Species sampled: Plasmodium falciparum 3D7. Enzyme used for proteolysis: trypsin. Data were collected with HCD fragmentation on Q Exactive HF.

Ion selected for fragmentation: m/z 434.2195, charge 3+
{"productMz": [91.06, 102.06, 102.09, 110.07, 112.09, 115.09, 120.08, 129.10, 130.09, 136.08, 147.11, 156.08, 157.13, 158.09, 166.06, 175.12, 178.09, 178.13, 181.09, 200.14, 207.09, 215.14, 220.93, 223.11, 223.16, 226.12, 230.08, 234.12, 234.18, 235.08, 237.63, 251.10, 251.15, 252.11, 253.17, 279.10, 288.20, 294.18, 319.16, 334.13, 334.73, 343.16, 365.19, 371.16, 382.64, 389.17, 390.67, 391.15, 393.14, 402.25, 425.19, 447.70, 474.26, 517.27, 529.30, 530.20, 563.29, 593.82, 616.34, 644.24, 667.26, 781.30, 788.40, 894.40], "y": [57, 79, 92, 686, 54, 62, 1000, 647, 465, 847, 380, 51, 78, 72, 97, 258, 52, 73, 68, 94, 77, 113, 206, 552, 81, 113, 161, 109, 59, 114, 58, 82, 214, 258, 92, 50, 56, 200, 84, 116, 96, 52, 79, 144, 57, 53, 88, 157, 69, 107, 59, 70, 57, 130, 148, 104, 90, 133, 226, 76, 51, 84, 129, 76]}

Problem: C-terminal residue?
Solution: K, lysine.

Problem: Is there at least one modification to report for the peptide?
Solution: No reportable modification.

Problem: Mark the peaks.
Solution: immonium H 110.07; immonium F 120.08; y1-H2O+ 129.10; y1-NH3+ 130.09; immonium Y 136.08; y1+ 147.11; a2+ 223.16; DN internal 230.08; YD-CO internal 251.10; b2+ 251.15; HN internal 252.11; YD internal 279.10; y2+ 294.18; DNI internal 343.16; b3+ 365.19; HNH internal 389.17; b6++ 390.67; YDN internal 393.14; b7++ 447.70; NHYD internal 530.20; b7+ 894.40

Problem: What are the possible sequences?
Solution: LHNHYDNIFK
Certainty: 0.99